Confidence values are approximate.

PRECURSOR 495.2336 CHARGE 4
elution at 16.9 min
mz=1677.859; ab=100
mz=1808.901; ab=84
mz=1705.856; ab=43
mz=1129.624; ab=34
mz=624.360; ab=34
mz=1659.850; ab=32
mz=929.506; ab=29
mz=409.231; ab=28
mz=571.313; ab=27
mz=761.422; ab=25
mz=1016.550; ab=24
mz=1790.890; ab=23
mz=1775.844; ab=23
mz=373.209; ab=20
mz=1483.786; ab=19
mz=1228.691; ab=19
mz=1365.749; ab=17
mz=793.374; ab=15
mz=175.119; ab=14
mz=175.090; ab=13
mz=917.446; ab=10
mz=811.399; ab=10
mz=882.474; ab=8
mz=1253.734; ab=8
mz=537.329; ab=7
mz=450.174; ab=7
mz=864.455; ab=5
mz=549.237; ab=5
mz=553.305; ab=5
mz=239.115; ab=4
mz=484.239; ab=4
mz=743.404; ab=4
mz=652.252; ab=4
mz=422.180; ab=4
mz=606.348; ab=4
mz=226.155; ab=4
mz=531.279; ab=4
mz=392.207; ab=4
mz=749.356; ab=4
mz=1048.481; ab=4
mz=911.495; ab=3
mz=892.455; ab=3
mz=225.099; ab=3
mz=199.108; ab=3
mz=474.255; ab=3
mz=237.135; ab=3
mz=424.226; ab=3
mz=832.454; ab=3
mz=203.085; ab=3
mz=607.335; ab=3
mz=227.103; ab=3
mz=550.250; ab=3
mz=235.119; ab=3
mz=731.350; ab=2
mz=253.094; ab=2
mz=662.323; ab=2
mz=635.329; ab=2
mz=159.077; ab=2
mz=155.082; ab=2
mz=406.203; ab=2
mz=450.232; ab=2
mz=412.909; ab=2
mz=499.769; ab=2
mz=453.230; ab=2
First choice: AMS[+79.9663]QDHVLSPAHSKPHR
Certainty: more likely than not, 80%
Other contenders: AMSQDHVLS[+79.9663]PAHSKPHR (less likely, 20%)
Localization is not certain.
Precursor neutral mass: 1976.905 Da
Annotated peaks for the first candidate: a2 = 175.090, y1 = 175.119, b2 = 203.085, int HS = 225.099, int KP = 226.155, int PH = 235.119, int HV = 237.135, int DH = 253.094, y3-NH3 = 392.207, y3 = 409.231, y9-H2O²⁺ = 499.769, y4 = 537.329, y5-H2O = 606.348, y5-NH3 = 607.335, y5 = 624.360, b6-H3PO4 = 652.252, y6-H2O = 743.404, y6 = 761.422, y7 = 832.454, y8-H2O = 911.495, y8 = 929.506, b10-H3PO4 = 1048.481, y10 = 1129.624, y11 = 1228.691, y12 = 1365.749, y15-H3PO4 = 1677.859, y15 = 1775.844, y16-H3PO4 = 1808.901

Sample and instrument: The sample derives from Carassius carassius. The sample: material: brain; extract: phosphopeptides (TiO2 enrichment). Digestion of the proteins employed trypsin. The experiment used Q Exactive as its mass spectrometer.